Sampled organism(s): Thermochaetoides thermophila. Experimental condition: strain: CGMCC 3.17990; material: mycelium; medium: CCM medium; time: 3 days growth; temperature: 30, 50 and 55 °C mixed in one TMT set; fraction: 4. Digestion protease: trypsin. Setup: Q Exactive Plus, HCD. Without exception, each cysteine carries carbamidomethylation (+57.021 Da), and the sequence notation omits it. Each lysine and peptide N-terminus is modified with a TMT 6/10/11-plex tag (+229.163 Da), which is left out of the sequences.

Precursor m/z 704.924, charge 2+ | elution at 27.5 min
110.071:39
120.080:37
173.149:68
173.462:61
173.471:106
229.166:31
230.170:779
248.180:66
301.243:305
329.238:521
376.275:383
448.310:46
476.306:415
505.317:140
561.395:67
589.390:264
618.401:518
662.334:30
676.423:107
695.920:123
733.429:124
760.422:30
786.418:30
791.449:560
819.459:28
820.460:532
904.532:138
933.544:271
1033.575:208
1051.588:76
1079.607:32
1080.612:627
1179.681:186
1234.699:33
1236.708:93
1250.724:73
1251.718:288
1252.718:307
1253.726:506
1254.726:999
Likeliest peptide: VFISDLEK
P(correct): 99%
Share of listed intensity explained: 67%
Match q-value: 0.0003
Assigned peaks: F immonium = 120.080, intact tag = 230.170, a1+ = 301.243, b1+ = 329.238, y1+ = 376.275, a2+ = 448.310, b2+ = 476.306, y2+ = 505.317, a3+ = 561.395, b3+ = 589.390, y3+ = 618.401, b4+ = 676.423, precursor-H2O++ = 695.920, y4+ = 733.429, b5+ = 791.449, y5+ = 820.460, b6+ = 904.532, y6+ = 933.544, b7+ = 1033.575, y7+ = 1080.612